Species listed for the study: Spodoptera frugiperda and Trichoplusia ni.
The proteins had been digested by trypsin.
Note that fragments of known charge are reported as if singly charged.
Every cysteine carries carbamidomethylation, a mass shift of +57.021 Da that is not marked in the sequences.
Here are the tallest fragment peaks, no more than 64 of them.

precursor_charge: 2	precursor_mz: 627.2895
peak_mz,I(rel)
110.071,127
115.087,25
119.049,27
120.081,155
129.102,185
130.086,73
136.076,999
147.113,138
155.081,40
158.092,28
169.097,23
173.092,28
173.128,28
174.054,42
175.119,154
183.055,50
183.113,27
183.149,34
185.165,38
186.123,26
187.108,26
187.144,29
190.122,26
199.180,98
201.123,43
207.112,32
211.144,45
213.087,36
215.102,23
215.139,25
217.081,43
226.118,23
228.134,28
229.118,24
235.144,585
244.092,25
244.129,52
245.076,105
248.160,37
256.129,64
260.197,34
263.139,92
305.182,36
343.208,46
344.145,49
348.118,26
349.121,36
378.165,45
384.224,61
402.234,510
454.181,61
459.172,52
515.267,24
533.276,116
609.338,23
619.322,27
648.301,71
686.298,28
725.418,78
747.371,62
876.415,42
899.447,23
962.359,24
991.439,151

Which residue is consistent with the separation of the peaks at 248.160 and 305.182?
The residue matching the gap of 57.022 is glycine (G), residue mass 57.021.

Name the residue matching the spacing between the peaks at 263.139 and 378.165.
A difference of 115.026 is observed; it matches aspartate (D), residue mass 115.027.

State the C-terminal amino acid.
That is lysine (K).

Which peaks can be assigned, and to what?
136.076: Imm-Y
235.144: a2
402.234: y4
129.102: y1-H2O
991.439: y9
147.113: y1
533.276: y5
245.076: internal-DE
263.139: b2
130.086: y1-NH3
648.301: y6
256.129: internal-PGT
747.371: y7
384.224: y4-H2O
459.172: internal-DEVD
344.145: internal-VDE
378.165: b3
201.123: internal-EV-CO
217.081: internal-DE-CO
876.415: y8
155.081: internal-PG
248.160: y2
305.182: y3
187.108: internal-VD-CO
229.118: internal-EV
515.267: y5-H2O
215.102: internal-VD

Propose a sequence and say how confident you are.
1. YVDEVDMPGTK [confident]

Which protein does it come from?
Pre-mRNA-splicing factor SLU7 (LOC118276427, A0A2H1WRM1, Spodoptera frugiperda), residues 220 to 230; the same sequence is also encoded elsewhere (other genes: 1).

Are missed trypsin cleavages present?
No missed sites.

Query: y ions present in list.
y1, y2, y3, y4, y5, y6, y7, y8 and y9.